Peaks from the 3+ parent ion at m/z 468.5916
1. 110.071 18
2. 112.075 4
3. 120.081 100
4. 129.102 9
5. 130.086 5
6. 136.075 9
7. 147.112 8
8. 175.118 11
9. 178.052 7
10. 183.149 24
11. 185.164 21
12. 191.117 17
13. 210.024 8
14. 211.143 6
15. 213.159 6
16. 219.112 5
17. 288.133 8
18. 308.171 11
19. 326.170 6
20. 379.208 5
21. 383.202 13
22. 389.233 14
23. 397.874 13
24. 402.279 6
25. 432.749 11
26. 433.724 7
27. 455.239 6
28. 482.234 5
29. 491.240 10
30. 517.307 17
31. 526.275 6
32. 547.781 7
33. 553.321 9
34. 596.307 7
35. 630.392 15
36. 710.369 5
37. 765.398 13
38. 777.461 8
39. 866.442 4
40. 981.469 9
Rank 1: LVPIDTPDHLQR
Conf.: confident
Alternatives: -
PTMs: none | Molecular formula: C62H102N18O19 | Monoisotopic mass: 1402.7569 Da | Matched intensity: 34% | Bonds covered: 7 of 11 | Order taken from the database: L1-V2, P7-D8, H9-Q11
Peak labels:
1. 110.071 18 imm H
2. 112.075 4 unknown
3. 120.081 100 unknown
4. 129.102 9 unknown
5. 130.086 5 unknown
6. 136.075 9 unknown
7. 147.112 8 unknown
8. 175.118 11 y1
9. 178.052 7 unknown
10. 183.149 24 unknown
11. 185.164 21 a2
12. 191.117 17 unknown
13. 210.024 8 unknown
14. 211.143 6 unknown
15. 213.159 6 b2
16. 219.112 5 unknown
17. 288.133 8 unknown
18. 308.171 11 unknown
19. 326.170 6 int. PID
20. 379.208 5 int. HLQ
21. 383.202 13 y6²⁺
22. 389.233 14 unknown
23. 397.874 13 y10³⁺
24. 402.279 6 unknown
25. 432.749 11 unknown
26. 433.724 7 y7²⁺
27. 455.239 6 unknown
28. 482.234 5 y8-H2O²⁺
29. 491.240 10 y8²⁺
30. 517.307 17 unknown
31. 526.275 6 unknown
32. 547.781 7 y9²⁺
33. 553.321 9 y4
34. 596.307 7 y10²⁺
35. 630.392 15 unknown
36. 710.369 5 unknown
37. 765.398 13 y6
38. 777.461 8 unknown
39. 866.442 4 y7
40. 981.469 9 y8

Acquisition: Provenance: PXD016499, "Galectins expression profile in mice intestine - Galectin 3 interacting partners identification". The sample was taken from Mus musculus. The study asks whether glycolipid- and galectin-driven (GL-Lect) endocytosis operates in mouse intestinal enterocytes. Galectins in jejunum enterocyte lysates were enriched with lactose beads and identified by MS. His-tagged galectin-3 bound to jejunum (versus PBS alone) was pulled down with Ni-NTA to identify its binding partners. Sample details: strain: C57BL/6; material: jejunum enterocytes. The protease used was trypsin. MS/MS fragmentation: HCD.